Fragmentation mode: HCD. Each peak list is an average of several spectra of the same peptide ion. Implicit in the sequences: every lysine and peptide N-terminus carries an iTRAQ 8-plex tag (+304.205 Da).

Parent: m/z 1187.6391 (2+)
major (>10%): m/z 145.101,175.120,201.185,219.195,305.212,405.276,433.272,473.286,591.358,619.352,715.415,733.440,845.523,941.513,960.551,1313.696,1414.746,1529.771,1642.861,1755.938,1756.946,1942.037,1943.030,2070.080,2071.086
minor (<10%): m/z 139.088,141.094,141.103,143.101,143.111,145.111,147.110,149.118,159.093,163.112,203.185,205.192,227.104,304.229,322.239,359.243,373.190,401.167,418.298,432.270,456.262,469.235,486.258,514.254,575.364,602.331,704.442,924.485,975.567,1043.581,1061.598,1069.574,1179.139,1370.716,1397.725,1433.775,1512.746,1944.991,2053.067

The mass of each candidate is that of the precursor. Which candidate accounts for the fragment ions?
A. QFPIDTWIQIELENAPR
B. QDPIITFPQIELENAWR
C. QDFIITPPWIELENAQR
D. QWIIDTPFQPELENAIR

D = QWIIDTPFQPELENAIR. b and y ions matched to peaks: 6 for A, 4 for B, 3 for C and 19 for D.

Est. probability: 99%
Explained peaks: {"y1": 175.120, "y3": 359.243, "y4": 473.286, "y5": 602.331, "y6": 715.415, "y8": 941.513, "y9": 1069.574, "y11": 1313.696, "y12": 1414.746, "y13": 1529.771, "y14": 1642.861, "y15": 1755.938, "y16": 1942.037, "b1": 433.272, "b2": 619.352, "b4": 845.523, "b5": 960.551, "b6": 1061.598, "b9": 1433.775, "y4-17": 456.262, "y8-17": 924.485, "y12-17": 1397.725, "y13-17": 1512.746, "b6-18": 1043.581, "b15-17": 2070.080, "a1": 405.276, "a2": 591.358, "a3": 704.442, "precursor-17(2+)": 1179.139, "int. PE": 227.104, "int. PFQ": 373.190, "int. PELE": 469.235, "Imm-W": 159.093, "cleaved tag": 305.212, "y15 iso1": 1756.946, "y16 iso1": 1943.030, "b15-17 iso1": 2071.086}